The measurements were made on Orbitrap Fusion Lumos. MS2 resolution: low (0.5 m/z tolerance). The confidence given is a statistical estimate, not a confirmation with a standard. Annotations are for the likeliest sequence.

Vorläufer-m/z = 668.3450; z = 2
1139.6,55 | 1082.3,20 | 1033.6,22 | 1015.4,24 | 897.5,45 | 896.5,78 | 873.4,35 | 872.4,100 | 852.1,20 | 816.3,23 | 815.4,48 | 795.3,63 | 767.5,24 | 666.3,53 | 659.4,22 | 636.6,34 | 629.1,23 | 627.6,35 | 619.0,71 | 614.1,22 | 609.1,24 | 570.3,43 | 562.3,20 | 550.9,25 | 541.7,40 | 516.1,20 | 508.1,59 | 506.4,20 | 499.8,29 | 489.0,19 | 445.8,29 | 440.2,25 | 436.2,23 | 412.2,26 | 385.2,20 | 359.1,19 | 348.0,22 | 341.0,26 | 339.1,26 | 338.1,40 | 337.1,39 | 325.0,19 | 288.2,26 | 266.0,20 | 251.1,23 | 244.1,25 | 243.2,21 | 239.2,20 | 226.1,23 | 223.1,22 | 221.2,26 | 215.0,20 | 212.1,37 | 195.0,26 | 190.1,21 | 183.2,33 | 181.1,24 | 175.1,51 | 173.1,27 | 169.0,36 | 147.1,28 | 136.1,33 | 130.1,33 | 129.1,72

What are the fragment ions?
y1 +R (175.1), y2 +L (288.2), y5 +HAL (609.1), y6 +G (666.3), y7 +E (795.3), y8 +T (896.5), y9 +H (1033.6), b1 +[+42.0106]-M[+15.9949] (190.1), b3 +LH (440.2), a3 (412.2), p-H2O++ (659.4), y8 isotope (897.5)

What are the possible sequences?
[+42.0106]-M[+15.9949]LHTEGHALLR
Confidence: firm
Runners-up: n/a

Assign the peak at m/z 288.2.
The ion at m/z 288.2 is y2, corresponding to the last 2 residues (LR), charge 1+.